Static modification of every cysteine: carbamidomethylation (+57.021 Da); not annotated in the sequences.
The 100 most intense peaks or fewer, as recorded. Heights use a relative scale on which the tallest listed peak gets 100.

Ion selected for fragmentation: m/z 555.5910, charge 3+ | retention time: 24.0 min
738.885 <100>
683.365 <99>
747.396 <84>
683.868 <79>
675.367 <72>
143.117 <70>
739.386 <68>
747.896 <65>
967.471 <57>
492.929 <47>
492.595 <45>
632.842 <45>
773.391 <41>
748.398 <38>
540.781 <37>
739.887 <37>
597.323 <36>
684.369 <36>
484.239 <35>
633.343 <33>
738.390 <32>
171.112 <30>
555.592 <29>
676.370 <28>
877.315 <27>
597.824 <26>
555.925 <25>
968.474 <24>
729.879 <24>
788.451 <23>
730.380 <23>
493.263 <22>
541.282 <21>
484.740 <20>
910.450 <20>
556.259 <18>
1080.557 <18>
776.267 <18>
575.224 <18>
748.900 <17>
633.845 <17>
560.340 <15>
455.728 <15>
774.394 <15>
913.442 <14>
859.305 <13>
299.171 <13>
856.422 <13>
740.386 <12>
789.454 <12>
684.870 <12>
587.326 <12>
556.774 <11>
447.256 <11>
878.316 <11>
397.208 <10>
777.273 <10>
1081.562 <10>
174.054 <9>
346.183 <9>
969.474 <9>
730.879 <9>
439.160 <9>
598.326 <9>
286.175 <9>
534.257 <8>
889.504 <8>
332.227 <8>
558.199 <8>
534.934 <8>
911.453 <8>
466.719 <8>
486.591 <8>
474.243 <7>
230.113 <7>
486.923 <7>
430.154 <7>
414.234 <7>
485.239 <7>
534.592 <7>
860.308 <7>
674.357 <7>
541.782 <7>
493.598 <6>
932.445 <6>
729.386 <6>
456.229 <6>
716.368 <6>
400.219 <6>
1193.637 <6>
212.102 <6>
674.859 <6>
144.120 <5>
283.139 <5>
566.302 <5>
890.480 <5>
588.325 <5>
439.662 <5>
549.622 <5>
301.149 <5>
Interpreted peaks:
332.227: y3
430.154: b7-H2O 2+
439.160: b7 2+
439.662: b7 2+ 13C
447.256: y4
534.257: precursor-CH4SO 3+
534.592: precursor-CH4SO 3+ 13C
555.592: precursor 3+
555.925: precursor 3+ 13C
556.259: precursor 3+ 13C2
558.199: b5
560.340: y5
675.367: y6
676.370: y6 13C
776.267: b6
777.273: b6 13C
788.451: y7
789.454: y7 13C
859.305: b7-H2O
860.308: b7-H2O 13C
877.315: b7
878.316: b7 13C
889.504: y8
Putative IDs:
1) HM[+15.9949]GTDW[+31.9898]TIDIDGKK (prob. 90%)
Mods: oxidation on M2 and dioxidation on W6
Precursor mass error: -0.0 ppm
Explained intensity: 18%
Cleavages seen: 7 of 13
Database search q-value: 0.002
Species: Ferrimicrobium acidiphilum
Measured neutral mass: 1663.751 Da
Order not fixed by the main ion series: H1-D5, G12-K14

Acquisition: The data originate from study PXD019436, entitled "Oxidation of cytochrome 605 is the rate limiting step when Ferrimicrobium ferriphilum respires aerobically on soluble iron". Species: Ferrimicrobium acidiphilum DSM 19497. Conditions of this sample: strain: DSM 19497; material: cells. Peptides were produced with trypsin as the protease. MS instrument: Orbitrap Fusion | fragmentation: HCD.